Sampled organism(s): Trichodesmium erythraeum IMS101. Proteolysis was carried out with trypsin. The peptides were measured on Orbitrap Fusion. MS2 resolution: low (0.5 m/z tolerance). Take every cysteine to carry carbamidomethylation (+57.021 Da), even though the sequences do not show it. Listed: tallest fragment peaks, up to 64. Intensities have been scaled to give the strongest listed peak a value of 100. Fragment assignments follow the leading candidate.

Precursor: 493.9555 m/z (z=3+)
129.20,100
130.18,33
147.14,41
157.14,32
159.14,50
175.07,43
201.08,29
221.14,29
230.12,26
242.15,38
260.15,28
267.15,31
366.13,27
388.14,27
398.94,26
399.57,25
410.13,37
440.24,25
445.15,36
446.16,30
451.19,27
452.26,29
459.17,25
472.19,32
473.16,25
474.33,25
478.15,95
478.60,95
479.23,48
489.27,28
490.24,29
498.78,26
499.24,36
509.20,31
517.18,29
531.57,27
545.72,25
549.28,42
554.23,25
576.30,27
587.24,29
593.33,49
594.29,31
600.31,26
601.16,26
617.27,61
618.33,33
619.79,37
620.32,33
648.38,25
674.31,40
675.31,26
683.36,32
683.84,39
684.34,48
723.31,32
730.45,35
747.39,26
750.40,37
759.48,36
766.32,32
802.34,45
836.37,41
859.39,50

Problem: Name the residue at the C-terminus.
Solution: Lysine, i.e. K.

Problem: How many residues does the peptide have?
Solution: The peptide is 12 residues long.

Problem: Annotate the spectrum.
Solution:
y5: 617.27
y7: 859.39
y11++: 684.34
y1: 147.14
b2: 242.15
y10++: 619.79
b6: 750.40
y8++: 499.24
y6: 730.45
y2: 260.15
y4: 489.27
y3: 388.14
y5-NH3: 600.31
y9-H2O++: 554.23

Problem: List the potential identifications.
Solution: IKLEHELQTQIK
P(correct): 0.99

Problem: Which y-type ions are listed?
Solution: y1, y2, y3, y4, y5, y6, y7, y8, y10 and y11.

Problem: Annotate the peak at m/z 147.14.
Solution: The peak at m/z 147.14 is the ion y1, which here means the last residue (K), charge 1+.

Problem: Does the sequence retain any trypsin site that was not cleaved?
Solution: The peptide has 1, after K2.

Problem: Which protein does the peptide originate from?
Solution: Uncharacterized protein (Tery_0292, Q119Q2), residues 98 to 109.